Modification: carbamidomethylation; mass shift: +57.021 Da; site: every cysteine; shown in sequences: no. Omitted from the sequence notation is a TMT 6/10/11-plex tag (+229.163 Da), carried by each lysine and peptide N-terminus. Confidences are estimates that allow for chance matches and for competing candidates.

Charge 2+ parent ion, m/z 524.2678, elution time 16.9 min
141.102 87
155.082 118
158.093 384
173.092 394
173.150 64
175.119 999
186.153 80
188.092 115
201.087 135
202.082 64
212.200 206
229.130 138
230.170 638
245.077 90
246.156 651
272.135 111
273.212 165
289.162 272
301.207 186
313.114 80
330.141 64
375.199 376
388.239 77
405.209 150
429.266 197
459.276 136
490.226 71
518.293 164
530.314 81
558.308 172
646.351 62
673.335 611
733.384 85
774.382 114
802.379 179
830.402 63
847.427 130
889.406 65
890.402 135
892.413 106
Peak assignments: 175.119 y1 +R | 246.156 y2 +A | 375.199 y3 +E | 490.226 y4 +D | 301.207 b1 +A | 429.266 b2 +Q | 558.308 b3 +E | 673.335 b4 +D | 802.379 b5 +E | 158.093 y1-NH3 | 229.130 y2-NH3 | 273.212 a1 | 530.314 a3 | 774.382 a5 | 173.092 internal-EA-CO | 201.087 internal-EA | 245.077 internal-ED | 230.170 cleaved tag
Sequence: AQEDEAR
Confidence in the match: secure, 99%
Mods: only the fixed ones
Elemental formula: C39[13C]4H71N12[15N]O17
Calculated monoisotopic mass: 1046.5195 Da
Matched intensity: 70%
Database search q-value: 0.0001

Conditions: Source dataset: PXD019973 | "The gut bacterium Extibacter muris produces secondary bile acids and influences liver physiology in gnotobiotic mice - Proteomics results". Taxon: Mus musculus. Enzyme: trypsin. Instrument of acquisition: Q Exactive HF.